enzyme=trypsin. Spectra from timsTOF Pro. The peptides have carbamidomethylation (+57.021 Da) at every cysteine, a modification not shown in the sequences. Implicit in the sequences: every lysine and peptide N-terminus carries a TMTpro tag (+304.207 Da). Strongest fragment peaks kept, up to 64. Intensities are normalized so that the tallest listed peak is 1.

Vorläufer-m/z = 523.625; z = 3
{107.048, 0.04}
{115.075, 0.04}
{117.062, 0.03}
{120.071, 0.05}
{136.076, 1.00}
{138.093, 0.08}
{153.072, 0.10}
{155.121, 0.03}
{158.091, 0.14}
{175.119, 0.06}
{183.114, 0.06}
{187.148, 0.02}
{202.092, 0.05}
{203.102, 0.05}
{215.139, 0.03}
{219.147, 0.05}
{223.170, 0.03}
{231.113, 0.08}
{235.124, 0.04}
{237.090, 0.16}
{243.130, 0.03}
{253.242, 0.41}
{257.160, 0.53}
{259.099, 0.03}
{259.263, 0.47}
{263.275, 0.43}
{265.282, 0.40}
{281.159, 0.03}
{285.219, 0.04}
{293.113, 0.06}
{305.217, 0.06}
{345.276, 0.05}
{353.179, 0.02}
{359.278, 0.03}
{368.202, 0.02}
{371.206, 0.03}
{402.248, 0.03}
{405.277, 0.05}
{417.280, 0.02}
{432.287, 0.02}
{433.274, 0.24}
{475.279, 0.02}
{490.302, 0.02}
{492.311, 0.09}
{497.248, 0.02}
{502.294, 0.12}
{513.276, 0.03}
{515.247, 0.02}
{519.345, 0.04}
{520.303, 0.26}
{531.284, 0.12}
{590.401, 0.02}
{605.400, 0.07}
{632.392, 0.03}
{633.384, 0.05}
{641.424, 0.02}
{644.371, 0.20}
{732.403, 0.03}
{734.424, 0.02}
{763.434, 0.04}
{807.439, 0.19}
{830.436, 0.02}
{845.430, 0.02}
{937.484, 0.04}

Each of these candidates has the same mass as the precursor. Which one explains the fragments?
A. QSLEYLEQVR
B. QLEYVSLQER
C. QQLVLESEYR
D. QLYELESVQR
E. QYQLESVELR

Option A, QSLEYLEQVR. Tally of matched b and y ions: 8 for A, 2 for B, 2 for C, 3 for D and 3 for E.

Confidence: very high
Peak annotations: {"175.119": "y(1) +R", "402.248": "y(3) +QV", "531.284": "y(4) +E", "644.371": "y(5) +L", "807.439": "y(6) +Y", "433.274": "b(1) +Q", "520.303": "b(2) +S", "633.384": "b(3) +L", "158.091": "y(1)-NH3", "257.160": "y(2)-NH3", "513.276": "y(4)-H2O", "502.294": "b(2)-H2O", "405.277": "a(1)", "492.311": "a(2)", "605.400": "a(3)", "293.113": "internal EY", "136.076": "imm Y"}